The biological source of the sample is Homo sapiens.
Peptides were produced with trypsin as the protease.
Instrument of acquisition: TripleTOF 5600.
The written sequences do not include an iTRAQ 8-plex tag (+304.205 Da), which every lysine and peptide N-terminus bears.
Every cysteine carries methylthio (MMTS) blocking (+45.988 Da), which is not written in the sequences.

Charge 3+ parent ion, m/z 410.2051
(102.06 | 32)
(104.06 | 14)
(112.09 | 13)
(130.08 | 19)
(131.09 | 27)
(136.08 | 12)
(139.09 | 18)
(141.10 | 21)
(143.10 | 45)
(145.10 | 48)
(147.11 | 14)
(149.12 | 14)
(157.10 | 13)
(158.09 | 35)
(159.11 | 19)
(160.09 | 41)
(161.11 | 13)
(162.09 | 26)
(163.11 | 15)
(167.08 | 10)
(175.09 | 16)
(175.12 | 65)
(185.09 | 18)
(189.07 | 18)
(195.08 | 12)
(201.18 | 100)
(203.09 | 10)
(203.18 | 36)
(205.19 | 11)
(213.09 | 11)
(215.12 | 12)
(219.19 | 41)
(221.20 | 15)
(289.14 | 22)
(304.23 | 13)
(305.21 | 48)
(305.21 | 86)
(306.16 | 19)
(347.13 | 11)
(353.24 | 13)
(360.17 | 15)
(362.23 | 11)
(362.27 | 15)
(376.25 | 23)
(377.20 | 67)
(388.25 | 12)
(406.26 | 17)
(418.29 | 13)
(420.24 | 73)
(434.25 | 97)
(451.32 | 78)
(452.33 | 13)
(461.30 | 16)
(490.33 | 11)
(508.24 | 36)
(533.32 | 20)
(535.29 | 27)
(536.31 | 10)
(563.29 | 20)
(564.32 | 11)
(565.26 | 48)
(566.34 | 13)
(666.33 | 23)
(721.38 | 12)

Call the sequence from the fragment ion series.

The precursor is at m/z 410.2051, its charge is 3+, and its neutral mass is 1227.593 Da.

y series, read from the C-terminus, beginning at water plus a proton (19.018):
y1 175.12: +156.10 = R
y2 306.16: +131.04 = M
y3 377.20: +71.04 = A
y4 508.24: +131.04 = M
y5 565.26: +57.02 = G
The whole peptide (MH+) lies 663.34 above the last y ion, matching an unresolved gap

b ladder from the N-terminus, baseline proton = 1.007:
b1 434.25: +433.24 = E with the terminal +304.21
b2 563.29: +129.04 = E
b ion 721.38: +158.09 = an unresolved gap

Given the precursor mass, the b ion at 563.29 and the y ion at 565.26 break bonds that are 101.06 apart: T

The matched sequence, EETGMAMR, has a theoretical mass of 1227.589 Da.

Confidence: firm, 99%
Interpreted peaks: 175.12 y1; 306.16 y2; 377.20 y3; 508.24 y4; 565.26 y5; 434.25 b1; 563.29 b2; 721.38 b4; 289.14 y2-NH3; 360.17 y3-NH3; 406.26 a1; 102.06 imm. E; 112.09 imm. R-NH3